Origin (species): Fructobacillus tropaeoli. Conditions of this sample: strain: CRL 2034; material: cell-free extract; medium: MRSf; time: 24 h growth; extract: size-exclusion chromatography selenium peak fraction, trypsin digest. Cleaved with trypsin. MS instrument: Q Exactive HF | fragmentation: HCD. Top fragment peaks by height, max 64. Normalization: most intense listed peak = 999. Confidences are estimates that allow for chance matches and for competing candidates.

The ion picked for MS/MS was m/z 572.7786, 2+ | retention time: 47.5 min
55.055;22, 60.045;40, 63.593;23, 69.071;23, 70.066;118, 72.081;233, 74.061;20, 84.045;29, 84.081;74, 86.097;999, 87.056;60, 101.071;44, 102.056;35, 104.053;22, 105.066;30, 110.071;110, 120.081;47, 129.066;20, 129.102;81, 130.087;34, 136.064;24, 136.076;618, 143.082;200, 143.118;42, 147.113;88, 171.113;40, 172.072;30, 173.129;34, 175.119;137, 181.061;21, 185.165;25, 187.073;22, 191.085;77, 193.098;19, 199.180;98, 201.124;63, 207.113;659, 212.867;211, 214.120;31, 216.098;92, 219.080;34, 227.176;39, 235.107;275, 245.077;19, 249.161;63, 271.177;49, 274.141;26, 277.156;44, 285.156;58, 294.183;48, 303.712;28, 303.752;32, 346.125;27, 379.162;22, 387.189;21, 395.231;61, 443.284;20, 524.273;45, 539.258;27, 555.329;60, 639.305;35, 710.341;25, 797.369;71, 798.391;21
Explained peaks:
y1: 147.113
y2: 294.183
y3: 395.231
y4: 524.273
y5: 639.305
y6: 710.341
y7: 797.369
b2: 235.107
y1-H2O: 129.102
y1-NH3: 130.087
y2-NH3: 277.156
a2: 207.113
int(LS-CO): 173.129
int(AD): 187.073
int(LS): 201.124
int(DE): 245.077
int(DET): 346.125
int(LSAD): 387.189
S immonium: 60.045
T immonium: 74.061
E-H2O immonium: 84.045
K-NH3 immonium: 84.081
L/I immonium: 86.097
E immonium: 102.056
F immonium: 120.081
Y immonium: 136.076
Leading candidate: AYLSADETFK, probability 0.99
Modified residues: none; Monoisotopic mass: 1143.5448 Da; Precursor error: -1.9 ppm; Cleavages seen: 8 of 9; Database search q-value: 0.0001